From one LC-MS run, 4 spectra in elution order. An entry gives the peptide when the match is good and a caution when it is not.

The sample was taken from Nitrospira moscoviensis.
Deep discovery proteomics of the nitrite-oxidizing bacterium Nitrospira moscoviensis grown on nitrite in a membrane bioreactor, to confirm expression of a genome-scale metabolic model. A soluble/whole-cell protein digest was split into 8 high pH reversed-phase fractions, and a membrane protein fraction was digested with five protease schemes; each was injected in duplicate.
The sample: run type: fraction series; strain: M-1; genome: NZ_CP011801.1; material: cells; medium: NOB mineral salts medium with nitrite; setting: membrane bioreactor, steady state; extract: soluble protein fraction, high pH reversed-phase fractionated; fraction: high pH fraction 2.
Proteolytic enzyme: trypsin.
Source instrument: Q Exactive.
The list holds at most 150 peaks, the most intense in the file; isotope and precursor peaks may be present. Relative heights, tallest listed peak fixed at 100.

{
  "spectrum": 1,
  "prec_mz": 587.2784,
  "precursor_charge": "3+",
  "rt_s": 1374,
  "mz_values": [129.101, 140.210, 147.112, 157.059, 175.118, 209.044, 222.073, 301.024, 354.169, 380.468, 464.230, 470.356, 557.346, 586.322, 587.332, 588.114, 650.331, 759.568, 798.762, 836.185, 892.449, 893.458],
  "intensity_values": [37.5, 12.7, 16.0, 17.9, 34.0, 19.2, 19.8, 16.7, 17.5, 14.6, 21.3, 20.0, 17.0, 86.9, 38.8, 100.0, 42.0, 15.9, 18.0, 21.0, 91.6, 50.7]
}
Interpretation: unidentified

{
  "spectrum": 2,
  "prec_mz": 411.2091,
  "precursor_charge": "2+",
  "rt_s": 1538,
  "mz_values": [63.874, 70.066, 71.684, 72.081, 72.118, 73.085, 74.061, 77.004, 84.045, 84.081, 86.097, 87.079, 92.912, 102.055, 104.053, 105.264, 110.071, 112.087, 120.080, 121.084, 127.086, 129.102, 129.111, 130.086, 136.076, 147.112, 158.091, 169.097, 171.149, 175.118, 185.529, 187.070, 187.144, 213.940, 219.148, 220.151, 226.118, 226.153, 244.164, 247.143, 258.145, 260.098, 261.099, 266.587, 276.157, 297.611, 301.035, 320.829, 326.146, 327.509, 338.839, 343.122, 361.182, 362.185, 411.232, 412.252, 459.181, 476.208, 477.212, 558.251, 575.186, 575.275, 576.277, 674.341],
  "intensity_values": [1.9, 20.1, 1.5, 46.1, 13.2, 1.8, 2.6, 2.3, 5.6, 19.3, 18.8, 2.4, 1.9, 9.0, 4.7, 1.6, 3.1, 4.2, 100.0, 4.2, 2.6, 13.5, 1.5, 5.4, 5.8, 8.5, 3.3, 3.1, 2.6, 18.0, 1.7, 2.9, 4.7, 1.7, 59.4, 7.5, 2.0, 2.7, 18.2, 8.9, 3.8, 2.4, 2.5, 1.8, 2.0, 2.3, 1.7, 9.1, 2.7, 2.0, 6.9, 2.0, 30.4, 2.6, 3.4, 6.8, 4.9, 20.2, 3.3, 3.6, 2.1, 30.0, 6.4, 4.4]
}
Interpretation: no reliable match

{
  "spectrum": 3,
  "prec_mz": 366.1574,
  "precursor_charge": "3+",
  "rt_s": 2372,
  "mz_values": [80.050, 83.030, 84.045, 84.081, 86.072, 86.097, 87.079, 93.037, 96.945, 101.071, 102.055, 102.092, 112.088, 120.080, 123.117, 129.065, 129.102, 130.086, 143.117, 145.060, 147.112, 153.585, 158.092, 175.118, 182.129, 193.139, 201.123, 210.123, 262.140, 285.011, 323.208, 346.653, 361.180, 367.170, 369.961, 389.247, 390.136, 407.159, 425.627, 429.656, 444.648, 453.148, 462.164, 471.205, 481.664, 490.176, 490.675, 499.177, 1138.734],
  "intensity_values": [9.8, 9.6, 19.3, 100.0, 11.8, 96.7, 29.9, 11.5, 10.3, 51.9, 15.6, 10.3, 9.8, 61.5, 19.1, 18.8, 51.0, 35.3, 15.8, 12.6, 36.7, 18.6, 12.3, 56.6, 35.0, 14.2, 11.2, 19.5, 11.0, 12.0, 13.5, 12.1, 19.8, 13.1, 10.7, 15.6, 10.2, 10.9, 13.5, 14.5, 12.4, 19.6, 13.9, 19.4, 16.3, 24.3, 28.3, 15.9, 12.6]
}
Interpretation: unknown

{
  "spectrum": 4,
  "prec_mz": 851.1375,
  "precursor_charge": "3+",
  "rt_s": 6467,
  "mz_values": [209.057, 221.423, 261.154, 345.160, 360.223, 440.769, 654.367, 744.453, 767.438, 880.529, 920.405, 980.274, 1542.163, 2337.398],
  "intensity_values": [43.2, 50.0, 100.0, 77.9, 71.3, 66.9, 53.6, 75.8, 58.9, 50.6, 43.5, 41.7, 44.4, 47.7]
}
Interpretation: no reliable match